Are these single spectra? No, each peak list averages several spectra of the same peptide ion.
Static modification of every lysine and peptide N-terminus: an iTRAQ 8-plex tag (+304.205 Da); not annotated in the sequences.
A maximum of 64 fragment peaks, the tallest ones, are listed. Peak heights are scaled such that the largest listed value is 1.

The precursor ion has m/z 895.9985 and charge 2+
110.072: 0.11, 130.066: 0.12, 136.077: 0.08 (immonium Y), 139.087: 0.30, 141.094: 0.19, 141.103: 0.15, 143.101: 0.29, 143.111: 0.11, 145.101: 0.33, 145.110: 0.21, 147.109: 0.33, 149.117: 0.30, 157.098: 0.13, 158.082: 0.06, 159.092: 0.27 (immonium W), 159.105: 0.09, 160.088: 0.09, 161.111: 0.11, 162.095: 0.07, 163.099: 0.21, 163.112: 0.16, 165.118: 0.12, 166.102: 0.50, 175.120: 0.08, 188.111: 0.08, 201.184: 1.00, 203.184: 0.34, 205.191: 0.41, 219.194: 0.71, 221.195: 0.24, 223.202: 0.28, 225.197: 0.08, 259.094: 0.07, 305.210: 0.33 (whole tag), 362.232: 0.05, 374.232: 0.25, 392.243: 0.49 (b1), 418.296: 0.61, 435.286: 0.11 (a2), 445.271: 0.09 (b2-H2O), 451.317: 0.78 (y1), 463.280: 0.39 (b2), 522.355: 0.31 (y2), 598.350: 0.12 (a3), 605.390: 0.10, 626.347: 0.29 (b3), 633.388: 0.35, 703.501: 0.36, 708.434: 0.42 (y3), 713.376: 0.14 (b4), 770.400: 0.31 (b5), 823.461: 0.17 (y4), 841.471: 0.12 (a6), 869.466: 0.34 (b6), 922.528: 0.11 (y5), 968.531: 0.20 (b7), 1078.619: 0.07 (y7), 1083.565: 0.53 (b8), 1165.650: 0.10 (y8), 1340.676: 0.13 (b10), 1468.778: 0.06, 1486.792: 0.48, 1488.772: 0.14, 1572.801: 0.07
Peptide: SAYSGVVDWAK (0.99)
Calculated mass: 1789.9824 Da
Matched intensity: 38%
Protein match: Serine hydroxymethyltransferase (glyA, P0A825)
Species: Escherichia coli
Residues whose order the peaks leave open: none

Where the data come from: The sample analysed here came from Escherichia coli. Peptides were fragmented with HCD.